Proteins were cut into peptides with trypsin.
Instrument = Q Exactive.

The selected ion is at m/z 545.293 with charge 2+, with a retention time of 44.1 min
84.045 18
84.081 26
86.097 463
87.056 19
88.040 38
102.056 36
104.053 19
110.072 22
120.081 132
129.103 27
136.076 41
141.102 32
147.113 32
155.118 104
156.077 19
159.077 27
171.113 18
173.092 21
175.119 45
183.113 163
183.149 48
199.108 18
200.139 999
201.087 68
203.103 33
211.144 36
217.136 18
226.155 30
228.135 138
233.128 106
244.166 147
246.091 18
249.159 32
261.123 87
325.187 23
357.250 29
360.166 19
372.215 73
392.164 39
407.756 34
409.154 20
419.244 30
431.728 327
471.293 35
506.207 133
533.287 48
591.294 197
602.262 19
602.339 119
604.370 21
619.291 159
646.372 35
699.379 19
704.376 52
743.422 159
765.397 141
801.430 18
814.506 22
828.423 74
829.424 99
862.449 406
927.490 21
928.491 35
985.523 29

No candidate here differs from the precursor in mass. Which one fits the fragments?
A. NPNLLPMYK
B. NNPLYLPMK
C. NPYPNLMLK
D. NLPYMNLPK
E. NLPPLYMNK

Best fit: D
Matched b and y ions per candidate: 1 for A, 1 for B, 1 for C, 11 for D and 7 for E.

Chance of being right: 0.99
Identified fragments: 84.081 is immonium K-NH3; 86.097 is immonium L/I; 87.056 is a(1)+; 104.053 is immonium M; 129.103 is y(1)-H2O+; 136.076 is immonium Y; 147.113 is y(1)+; 183.149 is int. LP-CO; 200.139 is a(2)+; 211.144 is int. LP; 226.155 is y(2)-H2O+; 228.135 is b(2)+; 233.128 is int. PY-CO; 244.166 is y(2)+; 246.091 is int. MN; 261.123 is int. PY; 325.187 is b(3)+; 357.250 is y(3)+; 392.164 is int. PYM; 409.154 is int. YMN; 431.728 is y(7)++; 471.293 is y(4)+; 506.207 is int. PYMN; 591.294 is a(5)+; 602.262 is b(5)-NH3+; 602.339 is y(5)+; 619.291 is b(5)+; 765.397 is y(6)+; 862.449 is y(7)+